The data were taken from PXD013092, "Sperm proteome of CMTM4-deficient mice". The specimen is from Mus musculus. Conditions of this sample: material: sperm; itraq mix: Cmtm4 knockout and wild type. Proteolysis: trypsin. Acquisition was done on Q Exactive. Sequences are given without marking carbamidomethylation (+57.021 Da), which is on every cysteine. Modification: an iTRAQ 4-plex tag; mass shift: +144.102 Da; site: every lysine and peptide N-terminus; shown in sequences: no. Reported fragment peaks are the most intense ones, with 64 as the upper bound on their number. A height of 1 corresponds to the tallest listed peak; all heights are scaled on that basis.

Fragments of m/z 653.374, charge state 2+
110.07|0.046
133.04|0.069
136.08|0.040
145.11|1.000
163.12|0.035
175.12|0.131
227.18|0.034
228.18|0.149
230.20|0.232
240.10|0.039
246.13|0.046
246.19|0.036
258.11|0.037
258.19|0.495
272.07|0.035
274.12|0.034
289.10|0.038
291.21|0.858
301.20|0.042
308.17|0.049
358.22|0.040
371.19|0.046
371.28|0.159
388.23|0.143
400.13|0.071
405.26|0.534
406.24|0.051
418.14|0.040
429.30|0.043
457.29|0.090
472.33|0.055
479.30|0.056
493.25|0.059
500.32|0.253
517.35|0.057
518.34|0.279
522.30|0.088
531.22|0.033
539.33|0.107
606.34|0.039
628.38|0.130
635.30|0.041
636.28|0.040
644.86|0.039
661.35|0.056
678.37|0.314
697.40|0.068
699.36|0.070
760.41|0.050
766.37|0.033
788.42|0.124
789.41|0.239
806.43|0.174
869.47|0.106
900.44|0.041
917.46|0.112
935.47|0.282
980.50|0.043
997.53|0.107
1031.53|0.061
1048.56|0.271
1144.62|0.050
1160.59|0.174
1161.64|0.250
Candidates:
- IIEQCLNK (very high)
PTMs: only the fixed ones
Molecular formula: C51[13C]6H100N14[15N]2O16S
Theoretical neutral mass: 1304.7366 Da
Protein's organism: Mus musculus
Measured neutral mass: 1304.733 Da
Residues the ladder does not order: none
Fragment ions:
110.07|0.046 n/a
133.04|0.069 Imm-C(cam)
136.08|0.040 n/a
145.11|1.000 intact tag
163.12|0.035 n/a
175.12|0.131 n/a
227.18|0.034 n/a
228.18|0.149 n/a
230.20|0.232 a1
240.10|0.039 int EQ-H2O
246.13|0.046 int CL-CO
246.19|0.036 n/a
258.11|0.037 int EQ
258.19|0.495 b1
272.07|0.035 n/a
274.12|0.034 int CL
289.10|0.038 int QC
291.21|0.858 y1
301.20|0.042 n/a
308.17|0.049 n/a
358.22|0.040 n/a
371.19|0.046 int IEQ
371.28|0.159 b2
388.23|0.143 y2-NH3
400.13|0.071 int EQC-H2O
405.26|0.534 y2
406.24|0.051 n/a
418.14|0.040 int EQC
429.30|0.043 n/a
457.29|0.090 n/a
472.33|0.055 a3
479.30|0.056 n/a
493.25|0.059 n/a
500.32|0.253 b3
517.35|0.057 n/a
518.34|0.279 y3
522.30|0.088 n/a
531.22|0.033 int IEQC
539.33|0.107 n/a
606.34|0.039 n/a
628.38|0.130 b4
635.30|0.041 n/a
636.28|0.040 n/a
644.86|0.039 prec-NH3^2+
661.35|0.056 y4-NH3
678.37|0.314 y4
697.40|0.068 n/a
699.36|0.070 n/a
760.41|0.050 a5
766.37|0.033 n/a
788.42|0.124 b5
789.41|0.239 y5-NH3
806.43|0.174 y5
869.47|0.106 n/a
900.44|0.041 n/a
917.46|0.112 y6-H2O
935.47|0.282 y6
980.50|0.043 n/a
997.53|0.107 b7-H2O
1031.53|0.061 y7-NH3
1048.56|0.271 y7
1144.62|0.050 n/a
1160.59|0.174 n/a
1161.64|0.250 n/a